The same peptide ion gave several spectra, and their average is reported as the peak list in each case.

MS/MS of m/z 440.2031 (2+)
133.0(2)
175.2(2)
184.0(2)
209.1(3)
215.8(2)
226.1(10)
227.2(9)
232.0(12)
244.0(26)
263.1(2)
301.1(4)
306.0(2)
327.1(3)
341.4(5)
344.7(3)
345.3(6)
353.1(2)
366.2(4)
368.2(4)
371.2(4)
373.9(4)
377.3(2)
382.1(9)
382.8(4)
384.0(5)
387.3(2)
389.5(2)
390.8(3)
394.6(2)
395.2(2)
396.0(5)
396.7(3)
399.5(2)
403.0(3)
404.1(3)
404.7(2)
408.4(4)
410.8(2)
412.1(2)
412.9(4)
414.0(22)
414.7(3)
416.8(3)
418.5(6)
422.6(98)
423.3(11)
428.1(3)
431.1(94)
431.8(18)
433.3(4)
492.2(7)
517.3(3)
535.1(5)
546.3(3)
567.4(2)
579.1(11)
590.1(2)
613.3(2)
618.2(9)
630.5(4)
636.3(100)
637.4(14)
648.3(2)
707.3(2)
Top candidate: DQGSM[+15.9949]LGR - 99%
Modifications: oxidation on M5
Molecular formula: C33H58N12O14S
Share of listed intensity explained: 51%
Cleavages seen: 6 of 7
Annotated peaks:
ion	m/z
y1+	175.2
y2+	232.0
y3+	345.3
y4+	492.2
y5+	579.1
y6+	636.3
b2+	244.0
b3+	301.1
b5+	535.1
b6+	648.3
y3-H2O+	327.1
y6-H2O+	618.2
b2-H2O+	226.1
p-H2O++	431.1
y6+ 13C	637.4

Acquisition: Sample organism: Schizosaccharomyces pombe. Precursors were fragmented using CID. Expect fragment mass errors of up to 0.5 m/z.